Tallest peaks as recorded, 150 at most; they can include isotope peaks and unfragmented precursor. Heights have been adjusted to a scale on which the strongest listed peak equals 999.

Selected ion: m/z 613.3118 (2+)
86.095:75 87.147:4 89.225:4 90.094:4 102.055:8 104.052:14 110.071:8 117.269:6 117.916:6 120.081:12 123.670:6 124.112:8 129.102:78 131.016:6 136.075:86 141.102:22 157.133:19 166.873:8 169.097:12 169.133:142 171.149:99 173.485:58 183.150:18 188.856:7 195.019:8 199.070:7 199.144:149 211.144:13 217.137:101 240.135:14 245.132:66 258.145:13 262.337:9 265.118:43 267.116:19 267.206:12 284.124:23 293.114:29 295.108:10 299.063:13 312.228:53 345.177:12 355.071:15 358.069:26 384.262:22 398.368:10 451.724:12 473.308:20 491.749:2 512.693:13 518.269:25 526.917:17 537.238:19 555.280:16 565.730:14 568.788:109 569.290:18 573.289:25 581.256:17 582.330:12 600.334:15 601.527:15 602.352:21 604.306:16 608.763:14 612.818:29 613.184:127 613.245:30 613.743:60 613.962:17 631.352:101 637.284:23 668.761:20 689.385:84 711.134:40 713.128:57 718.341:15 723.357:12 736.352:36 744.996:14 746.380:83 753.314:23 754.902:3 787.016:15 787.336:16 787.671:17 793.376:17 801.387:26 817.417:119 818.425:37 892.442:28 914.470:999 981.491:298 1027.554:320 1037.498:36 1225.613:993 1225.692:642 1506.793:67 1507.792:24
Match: LMYESEKVGVA (confidence 99%)
Modified residues: none
Explained intensity: 32%
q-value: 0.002
Observed mass: 1224.609 Da
Stretches of unproven order: L1-M2, Y3-E4, K7-G9
Labelled peaks: 473.31 [y(5)], 602.35 [y(6) +E], 689.39 [y(7) +S], 981.49 [y(9) +YE], 245.13 [b(2) +LM], 537.24 [b(4) +YE], 753.31 [b(6) +SE], 1037.50 [b(9) +KVG], 568.79 [b(10)^2 +V], 217.14 [a(2)], 604.31 [precursor-H2O^2], 1225.61 [precursor], 86.10 [immonium L/I], 102.06 [immonium E], 104.05 [immonium M], 136.08 [immonium Y], 569.29 [b(10)^2 13C]

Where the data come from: Source species: Homo sapiens. Experimental condition: run type: fraction series; strain: SK-N-MC expressing HLA-A*02:01; material: cells; health: Ewing sarcoma; treatment: untreated; extract: HLA class I peptides (bb7.2 immunoprecipitation); fraction: 6. The experiment did not involve protease digestion of the sample. The instrument was Orbitrap Fusion.